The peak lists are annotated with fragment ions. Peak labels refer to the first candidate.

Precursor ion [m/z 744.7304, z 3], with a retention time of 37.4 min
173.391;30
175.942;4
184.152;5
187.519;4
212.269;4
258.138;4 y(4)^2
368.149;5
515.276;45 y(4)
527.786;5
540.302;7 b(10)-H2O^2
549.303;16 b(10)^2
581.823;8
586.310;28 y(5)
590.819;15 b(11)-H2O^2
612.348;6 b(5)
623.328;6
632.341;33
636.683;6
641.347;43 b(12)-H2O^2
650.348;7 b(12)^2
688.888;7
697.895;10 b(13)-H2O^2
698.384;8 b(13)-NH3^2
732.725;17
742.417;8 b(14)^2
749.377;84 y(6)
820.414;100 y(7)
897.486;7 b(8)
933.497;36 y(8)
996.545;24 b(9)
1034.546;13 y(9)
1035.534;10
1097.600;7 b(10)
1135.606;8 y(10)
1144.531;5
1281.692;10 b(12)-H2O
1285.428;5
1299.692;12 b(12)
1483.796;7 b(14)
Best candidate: LDVQRPSTVTTTLAYAPGWR
Est. probability: 99%
Runners-up: none close
PTMs: none | Chemical formula: C100H158N28O30 | Backbone bonds with an ion: 10 of 19 | Source protein: Bacterial membrane protein YfhO (FEAC_03120, A0A0D8FXK0) | Location: 788-807 | Measured neutral mass: 2231.169 Da

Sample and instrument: The origin of the sample is Ferrimicrobium acidiphilum DSM 19497. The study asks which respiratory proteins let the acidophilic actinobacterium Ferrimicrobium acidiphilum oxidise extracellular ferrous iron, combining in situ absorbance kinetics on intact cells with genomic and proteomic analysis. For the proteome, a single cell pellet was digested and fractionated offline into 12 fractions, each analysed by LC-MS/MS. The sample: run type: fraction series; strain: DSM 19497; material: cells; fraction: basic reverse phase fraction 02. Protease used: trypsin. These are HCD spectra acquired on Orbitrap Fusion.